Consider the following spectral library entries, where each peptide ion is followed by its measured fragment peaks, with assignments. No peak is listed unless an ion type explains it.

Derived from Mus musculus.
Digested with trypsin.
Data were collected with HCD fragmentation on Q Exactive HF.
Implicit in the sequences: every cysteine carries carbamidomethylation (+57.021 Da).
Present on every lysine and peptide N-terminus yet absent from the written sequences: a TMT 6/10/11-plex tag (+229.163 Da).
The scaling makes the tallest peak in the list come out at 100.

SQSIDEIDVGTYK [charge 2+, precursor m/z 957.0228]
136.076 2 imm. Y
215.103 2 internal DV
230.170 100 intact tag
245.077 3 internal DE
289.207 8 a1
316.150 2 internal SID
317.202 22 b1
376.275 29 y1
417.267 9 a2
427.250 3 b2-18
445.261 22 b2
504.298 9 a3
514.283 3 b3-18
532.293 33 b3
539.340 17 y2
617.383 10 a4
627.367 3 b4-18
640.387 9 y3
645.378 10 b4
697.409 27 y4
760.405 51 b5
796.478 21 y5
861.450 3 a6
889.448 21 b6
911.506 11 y6
1002.529 10 b7
1024.586 2 y7
1099.545 2 b8-18
1117.560 31 b8
1153.632 4 y8
1216.617 2 b9
Estimated probability: 99%